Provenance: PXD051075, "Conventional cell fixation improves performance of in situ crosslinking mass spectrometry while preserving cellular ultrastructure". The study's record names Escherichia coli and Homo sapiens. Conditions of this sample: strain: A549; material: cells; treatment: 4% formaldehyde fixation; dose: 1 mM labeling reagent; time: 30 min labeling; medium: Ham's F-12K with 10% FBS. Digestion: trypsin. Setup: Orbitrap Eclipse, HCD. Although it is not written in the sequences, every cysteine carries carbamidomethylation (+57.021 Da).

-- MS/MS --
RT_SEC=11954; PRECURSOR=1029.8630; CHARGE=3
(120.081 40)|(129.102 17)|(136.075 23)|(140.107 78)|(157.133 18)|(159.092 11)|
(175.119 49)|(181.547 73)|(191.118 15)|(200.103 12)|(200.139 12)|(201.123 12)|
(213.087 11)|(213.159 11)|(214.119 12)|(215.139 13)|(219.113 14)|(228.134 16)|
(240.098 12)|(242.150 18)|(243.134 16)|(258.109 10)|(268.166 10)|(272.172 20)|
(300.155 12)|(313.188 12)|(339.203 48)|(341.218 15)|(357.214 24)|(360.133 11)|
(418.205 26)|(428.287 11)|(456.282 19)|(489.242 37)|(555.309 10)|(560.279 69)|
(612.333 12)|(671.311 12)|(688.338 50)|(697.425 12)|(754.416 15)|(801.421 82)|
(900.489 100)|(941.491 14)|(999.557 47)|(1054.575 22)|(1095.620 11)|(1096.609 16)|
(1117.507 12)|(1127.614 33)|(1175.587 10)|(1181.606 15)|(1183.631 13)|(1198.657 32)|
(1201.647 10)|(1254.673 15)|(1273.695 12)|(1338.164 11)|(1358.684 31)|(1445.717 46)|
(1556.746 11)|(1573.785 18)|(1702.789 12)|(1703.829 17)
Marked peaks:
120.081: F immonium
175.119: y1
191.118: FA-CO internal
200.103: AQ internal
200.139: QV-CO internal
213.159: VL internal
215.139: EL-CO internal
219.113: FA internal
228.134: QV internal
240.098: EQ-H2O internal
242.150: GK[+56.0262] internal
243.134: EL internal
258.109: EQ internal
300.155: K[+56.0262]D internal
313.188: LQA internal
339.203: b3-H2O
341.218: K[+56.0262]VG internal
357.214: b3
360.133: CAQ internal
418.205: y3
428.287: a4
456.282: b4
489.242: y4
555.309: y10-H2O++
560.279: y5
671.311: y6-NH3
688.338: y6
697.425: b6
801.421: y7
900.489: y8
941.491: b8
999.557: y9
1054.575: b9
1127.614: y10
1183.631: b10-H2O
1198.657: y11
1201.647: b10
1254.673: b11-H2O
1358.684: y12
1445.717: y13
1556.746: y14-NH3
1573.785: y14
Ranked matches:
  ATK[+56.0262]VGK[+56.0262]DELFALEQSCAQVVLQAANER [90%]
Elemental formula: C133H219N37O45S | Matched intensity: 72% | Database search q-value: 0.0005 | Species: Homo sapiens | Order not shown by the fragments: A1-K3, G5-K6, D7-E8, A11-E13, N25-E26